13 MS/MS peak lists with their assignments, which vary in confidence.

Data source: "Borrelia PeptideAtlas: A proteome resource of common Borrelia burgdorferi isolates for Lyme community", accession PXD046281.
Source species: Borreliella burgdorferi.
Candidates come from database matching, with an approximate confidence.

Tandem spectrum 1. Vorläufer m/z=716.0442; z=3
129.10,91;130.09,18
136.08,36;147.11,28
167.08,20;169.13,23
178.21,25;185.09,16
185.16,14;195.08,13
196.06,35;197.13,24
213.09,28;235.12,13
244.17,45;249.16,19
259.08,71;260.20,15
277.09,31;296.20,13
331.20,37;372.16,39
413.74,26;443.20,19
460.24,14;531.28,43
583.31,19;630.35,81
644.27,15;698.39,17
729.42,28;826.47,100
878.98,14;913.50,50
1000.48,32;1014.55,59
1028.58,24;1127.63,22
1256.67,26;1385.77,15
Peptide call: EM[+15.9949]LANSVKELTSPVVAESPK selected as M+1
Conf.: 0.99
Formula: C92H157N23O33S
Bond coverage: 13 of 19
Observed mass: 2145.111 Da (M+1 peak)
Stretches of unproven order: E1-M2, L3-K8
Identified fragments: 147.11 (y1), 244.17 (y2), 331.20 (y3), 460.24 (y4), 531.28 (y5), 630.35 (y6), 729.42 (y7), 826.47 (y8), 413.74 (y8^2+), 913.50 (y9), 1014.55 (y10), 1127.63 (y11), 1256.67 (y12), 277.09 (b2), 129.10 (y1-H2O), 130.09 (y1-NH3), 213.09 (b2-CH4SO), 259.08 (b2-H2O), 372.16 (b3-H2O), 443.20 (b4-H2O), 644.27 (b6-H2O), 1000.48 (b9-H2O), 167.08 (int. SP-H2O), 169.13 (int. PV-CO), 185.09 (int. SP), 197.13 (int. PV), 296.20 (int. PVV), 583.31 (int. PVVAES)

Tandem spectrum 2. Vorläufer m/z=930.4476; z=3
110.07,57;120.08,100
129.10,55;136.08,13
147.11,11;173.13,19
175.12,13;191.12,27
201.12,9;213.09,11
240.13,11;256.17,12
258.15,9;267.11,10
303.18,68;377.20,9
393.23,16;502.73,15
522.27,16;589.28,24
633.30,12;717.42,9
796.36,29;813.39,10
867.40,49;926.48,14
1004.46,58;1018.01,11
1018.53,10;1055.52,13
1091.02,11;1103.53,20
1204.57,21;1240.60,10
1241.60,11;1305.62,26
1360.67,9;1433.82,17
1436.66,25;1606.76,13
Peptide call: [+42.0106]-VLHESFGIEQGLMTTVHAYTNDQR selected as M+1
Conf.: 0.65
Also possible: [+42.0106]-VLHESFGIEQ[+0.9840]GLMTTVHAYTNDQR 0.35
Observed mass: 2788.321 Da (M+1 peak)
Identified fragments (top candidate): 175.12 (y1), 303.18 (y2), 633.30 (y5), 796.36 (y6), 867.40 (y7), 1004.46 (y8), 502.73 (y8^2+), 1103.53 (y9), 1204.57 (y10), 1305.62 (y11), 1436.66 (y12), 1606.76 (y14), 1091.02 (y19^2+), 173.13 (int. TV-CO), 201.12 (int. TV), 267.11 (int. HE), 110.07 (immonium H), 120.08 (immonium F), 136.08 (immonium Y)

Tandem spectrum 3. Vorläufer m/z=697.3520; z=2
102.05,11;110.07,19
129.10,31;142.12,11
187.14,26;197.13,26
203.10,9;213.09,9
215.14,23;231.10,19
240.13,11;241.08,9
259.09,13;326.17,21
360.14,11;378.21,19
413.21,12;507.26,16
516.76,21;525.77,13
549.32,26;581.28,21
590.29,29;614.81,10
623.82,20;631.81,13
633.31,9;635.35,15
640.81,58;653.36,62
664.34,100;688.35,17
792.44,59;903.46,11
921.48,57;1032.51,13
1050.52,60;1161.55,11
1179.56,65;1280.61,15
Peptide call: LTEEEKN[+0.9840]RLNF
Conf.: 0.90
Also possible: LTEEEKNRLN[+0.9840]F 0.05
Formula: C60H96N16O22
Bond coverage: 8 of 10
Observed mass: 1392.689 Da
Stretches of unproven order: R8-N10
Identified fragments (top candidate): 549.32 (y4), 664.34 (y5), 792.44 (y6), 921.48 (y7), 1050.52 (y8), 525.77 (y8^2+), 1179.56 (y9), 590.29 (y9^2+), 1280.61 (y10), 640.81 (y10^2+), 215.14 (b2), 614.81 (b10^2+), 903.46 (y7-H2O), 1032.51 (y8-H2O), 516.76 (y8-H2O^2+), 1161.55 (y9-H2O), 581.28 (y9-H2O^2+), 631.81 (y10-H2O^2+), 197.13 (b2-H2O), 326.17 (b3-H2O), 187.14 (a2), 688.35 (precursor-H2O^2+), 203.10 (int. TE-CO), 213.09 (int. TE-H2O), 231.10 (int. TE), 241.08 (int. EE-H2O), 259.09 (int. EE), 360.14 (int. TEE), 102.05 (immonium E)

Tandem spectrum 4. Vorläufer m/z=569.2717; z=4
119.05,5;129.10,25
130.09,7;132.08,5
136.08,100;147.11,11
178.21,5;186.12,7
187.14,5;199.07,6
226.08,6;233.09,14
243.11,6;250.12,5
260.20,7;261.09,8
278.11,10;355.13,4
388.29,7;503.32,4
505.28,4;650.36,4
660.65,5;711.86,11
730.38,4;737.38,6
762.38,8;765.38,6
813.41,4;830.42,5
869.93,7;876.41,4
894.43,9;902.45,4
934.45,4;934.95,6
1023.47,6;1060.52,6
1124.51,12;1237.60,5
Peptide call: YNQENTTGKLTEEDM[+15.9949]DKLK selected as M+1
Conf.: 0.99
Formula: C94H153N25O38S
Bond coverage: 15 of 18
Observed mass: 2273.058 Da (M+1 peak)
Stretches of unproven order: Y1-N2, N5-T6, G8-K9
Identified fragments: 147.11 (y1), 260.20 (y2), 388.29 (y3), 503.32 (y4), 650.36 (y5), 765.38 (y6), 894.43 (y7), 1023.47 (y8), 1124.51 (y9), 1237.60 (y10), 711.86 (y12^2+), 762.38 (y13^2+), 869.93 (y15^2+), 934.45 (y16^2+), 278.11 (b2), 129.10 (y1-H2O), 130.09 (y1-NH3), 830.42 (y7-CH4SO), 876.41 (y7-H2O), 1060.52 (y9-CH4SO), 730.38 (y13-CH4SO^2+), 902.45 (y16-CH4SO^2+), 261.09 (b2-NH3), 250.12 (a2), 186.12 (int. GK), 243.11 (int. NQ), 136.08 (immonium Y), 934.95 (y16^2+ 13C)

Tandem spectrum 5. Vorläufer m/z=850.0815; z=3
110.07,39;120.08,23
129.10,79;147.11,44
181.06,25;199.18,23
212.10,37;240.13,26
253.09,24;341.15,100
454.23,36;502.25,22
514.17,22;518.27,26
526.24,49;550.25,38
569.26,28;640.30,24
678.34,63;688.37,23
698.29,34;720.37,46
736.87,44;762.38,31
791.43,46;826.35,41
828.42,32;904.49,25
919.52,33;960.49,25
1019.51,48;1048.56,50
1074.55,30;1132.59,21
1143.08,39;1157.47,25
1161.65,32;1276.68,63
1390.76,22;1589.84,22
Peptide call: NM[+15.9949]HDLAQMAEIDLEKIKNSSDK selected as M+2
Conf.: 0.99
Formula: C105H176N30O39S2
Bond coverage: 16 of 21
Observed mass: 2547.223 Da (M+2 peak)
Stretches of unproven order: N1-M2, A9-E10, N18-D21
Identified fragments: 147.11 (y1), 550.25 (y5), 678.34 (y6), 791.43 (y7), 919.52 (y8), 1048.56 (y9), 1161.65 (y10), 1276.68 (y11), 1589.84 (y14), 960.49 (y17^2+), 1074.55 (y19^2+), 762.38 (y20^3+), 514.17 (b4), 698.29 (b6), 826.35 (b7), 1157.47 (b10), 129.10 (y1-H2O), 253.09 (int. HD), 110.07 (immonium H)

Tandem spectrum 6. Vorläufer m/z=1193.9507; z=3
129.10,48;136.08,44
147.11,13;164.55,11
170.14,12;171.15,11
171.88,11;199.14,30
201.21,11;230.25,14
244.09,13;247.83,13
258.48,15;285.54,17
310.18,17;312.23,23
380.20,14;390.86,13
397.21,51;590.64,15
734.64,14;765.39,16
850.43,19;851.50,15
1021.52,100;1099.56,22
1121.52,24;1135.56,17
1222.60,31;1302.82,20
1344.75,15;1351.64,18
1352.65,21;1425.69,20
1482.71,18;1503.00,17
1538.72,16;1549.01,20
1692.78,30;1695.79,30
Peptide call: no confident match
Observed mass: 3578.830 Da

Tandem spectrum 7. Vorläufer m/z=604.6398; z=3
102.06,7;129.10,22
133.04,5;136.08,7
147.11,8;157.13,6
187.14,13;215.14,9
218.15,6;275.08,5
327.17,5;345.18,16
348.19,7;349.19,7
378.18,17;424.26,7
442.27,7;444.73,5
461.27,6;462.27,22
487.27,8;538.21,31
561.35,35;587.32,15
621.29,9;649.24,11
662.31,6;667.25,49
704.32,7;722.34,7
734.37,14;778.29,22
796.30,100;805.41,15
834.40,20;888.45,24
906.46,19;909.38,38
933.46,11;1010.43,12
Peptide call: not identified
Observed mass: 1810.898 Da

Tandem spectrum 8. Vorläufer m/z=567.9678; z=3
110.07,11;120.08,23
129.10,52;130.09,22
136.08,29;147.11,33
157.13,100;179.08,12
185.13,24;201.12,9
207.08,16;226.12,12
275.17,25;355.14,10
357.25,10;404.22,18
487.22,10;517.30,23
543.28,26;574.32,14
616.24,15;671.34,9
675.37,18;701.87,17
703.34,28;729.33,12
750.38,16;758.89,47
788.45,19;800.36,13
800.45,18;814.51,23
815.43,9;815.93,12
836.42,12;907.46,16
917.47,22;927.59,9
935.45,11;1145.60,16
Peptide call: ALNKEDILTWLEGAK selected as M+1
Conf.: 0.85
Formula: C77H125N19O24
Bond coverage: 6 of 14
Observed mass: 1700.882 Da (M+1 peak)
Stretches of unproven order: A1-L2, N3-D6, I7-W10, G13-A14
Identified fragments: 147.11 (y1), 275.17 (y3), 404.22 (y4), 517.30 (y5), 185.13 (b2), 671.34 (b6), 129.10 (y1-H2O), 130.09 (y1-NH3), 201.12 (y2-NH3), 157.13 (a2), 487.22 (int. NKED)

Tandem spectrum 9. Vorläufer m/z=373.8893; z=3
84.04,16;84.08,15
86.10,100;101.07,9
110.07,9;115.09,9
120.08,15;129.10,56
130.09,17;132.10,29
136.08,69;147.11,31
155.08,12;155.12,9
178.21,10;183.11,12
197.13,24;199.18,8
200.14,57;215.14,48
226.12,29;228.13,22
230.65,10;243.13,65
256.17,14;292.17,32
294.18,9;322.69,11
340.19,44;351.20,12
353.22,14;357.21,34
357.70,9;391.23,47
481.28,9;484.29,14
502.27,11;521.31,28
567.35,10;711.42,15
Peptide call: no confident match
Observed mass: 1118.646 Da

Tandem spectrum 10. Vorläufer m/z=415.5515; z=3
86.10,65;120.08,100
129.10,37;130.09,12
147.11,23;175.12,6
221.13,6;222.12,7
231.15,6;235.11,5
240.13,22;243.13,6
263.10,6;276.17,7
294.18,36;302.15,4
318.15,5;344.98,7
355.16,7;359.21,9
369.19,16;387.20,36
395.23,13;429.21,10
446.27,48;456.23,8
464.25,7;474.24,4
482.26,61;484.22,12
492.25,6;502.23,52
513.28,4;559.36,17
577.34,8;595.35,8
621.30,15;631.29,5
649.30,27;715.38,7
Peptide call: [-18.0106]-EKFDFLSTFK selected as M+1
Conf.: 0.99
Formula: C61H86N12O16
Bond coverage: 8 of 9
Observed mass: 1243.633 Da (M+1 peak)
Stretches of unproven order: E1-K2
Identified fragments: 147.11 (y1), 294.18 (y2), 395.23 (y3), 482.26 (y4), 595.35 (y5), 240.13 (b2), 387.20 (b3), 502.23 (b4), 649.30 (b5), 129.10 (y1-H2O), 130.09 (y1-NH3), 276.17 (y2-H2O), 464.25 (y4-H2O), 577.34 (y5-H2O), 222.12 (b2-H2O), 369.19 (b3-H2O), 484.22 (b4-H2O), 631.29 (b5-H2O), 359.21 (a3), 474.24 (a4), 621.30 (a5), 235.11 (int. FD-CO), 263.10 (int. FD), 86.10 (immonium L/I), 120.08 (immonium F)

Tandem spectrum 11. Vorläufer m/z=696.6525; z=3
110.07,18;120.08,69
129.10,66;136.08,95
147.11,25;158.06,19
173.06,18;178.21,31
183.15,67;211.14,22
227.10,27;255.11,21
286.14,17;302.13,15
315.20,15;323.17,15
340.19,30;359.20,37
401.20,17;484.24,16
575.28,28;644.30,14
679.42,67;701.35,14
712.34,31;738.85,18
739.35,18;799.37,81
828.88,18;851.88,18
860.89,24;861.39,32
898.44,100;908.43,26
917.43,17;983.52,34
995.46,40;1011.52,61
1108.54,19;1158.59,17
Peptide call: [+42.0106]-NPIEDGM[+15.9949]NFIVSHTDSPR selected as M+1
Conf.: 0.45
Also possible: [+42.0106]-N[+0.9840]PIEDGM[+15.9949]NFIVSHTDSPR 0.40
Observed mass: 2086.936 Da (M+1 peak)
Identified fragments (top candidate): 359.20 (y3), 575.28 (y5), 712.34 (y6), 799.37 (y7), 898.44 (y8), 1011.52 (y9), 1158.59 (y10), 738.85 (y13^2+), 860.89 (y15^2+), 917.43 (y16^2+), 644.30 (y17^3+), 828.88 (y15-CH4SO^2+), 851.88 (y15-H2O^2+), 173.06 (int. DG), 183.15 (int. PI-CO), 211.14 (int. PI), 340.19 (int. PIE), 110.07 (immonium H), 120.08 (immonium F), 739.35 (y13^2+ 13C), 861.39 (y15^2+ 13C)

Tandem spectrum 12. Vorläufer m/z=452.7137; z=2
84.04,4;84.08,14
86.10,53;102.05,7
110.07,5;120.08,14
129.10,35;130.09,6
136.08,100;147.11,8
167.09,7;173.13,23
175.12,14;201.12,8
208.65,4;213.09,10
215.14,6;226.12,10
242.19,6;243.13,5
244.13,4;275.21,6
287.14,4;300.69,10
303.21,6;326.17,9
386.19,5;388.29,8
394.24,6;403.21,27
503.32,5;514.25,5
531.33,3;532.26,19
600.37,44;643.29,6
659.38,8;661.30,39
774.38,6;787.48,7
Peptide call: [+42.0106]-SLEEPMR selected as M+1
Conf.: 0.90
Formula: C37H62N10O14S
Bond coverage: 5 of 6
Observed mass: 903.413 Da (M+1 peak)
Stretches of unproven order: P5-M6
Identified fragments: 175.12 (y1), 403.21 (y3), 532.26 (y4), 661.30 (y5), 774.38 (y6), 243.13 (b2), 386.19 (y3-NH3), 514.25 (y4-H2O), 643.29 (y5-H2O), 102.05 (a1), 215.14 (a2), 84.04 (immonium E-H2O), 86.10 (immonium L/I)

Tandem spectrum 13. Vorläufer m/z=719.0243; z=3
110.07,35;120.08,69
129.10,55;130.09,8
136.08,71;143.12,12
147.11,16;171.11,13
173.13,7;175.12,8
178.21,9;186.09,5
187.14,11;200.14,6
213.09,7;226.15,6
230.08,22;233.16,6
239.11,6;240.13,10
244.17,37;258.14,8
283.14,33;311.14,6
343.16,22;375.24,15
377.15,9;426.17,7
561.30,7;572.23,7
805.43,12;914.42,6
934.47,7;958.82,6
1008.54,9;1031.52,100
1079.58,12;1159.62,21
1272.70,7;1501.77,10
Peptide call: YFDNINDIKPEMLADSIR selected as M+1
Conf.: 0.90
Formula: C95H148N24O31S
Bond coverage: 11 of 17
Observed mass: 2154.051 Da (M+1 peak)
Stretches of unproven order: Y1-F2, N4-I5, N6-D7, M12-L13, A14-D15, S16-I17
Identified fragments: 175.12 (y1), 375.24 (y3), 561.30 (y5), 805.43 (y7), 934.47 (y8), 1031.52 (y9), 1159.62 (y10), 1272.70 (y11), 1501.77 (y13), 311.14 (b2), 426.17 (b3), 283.14 (a2), 226.15 (int. KP), 230.08 (int. DN), 343.16 (int. DNI), 377.15 (int. FDN), 120.08 (immonium F), 136.08 (immonium Y)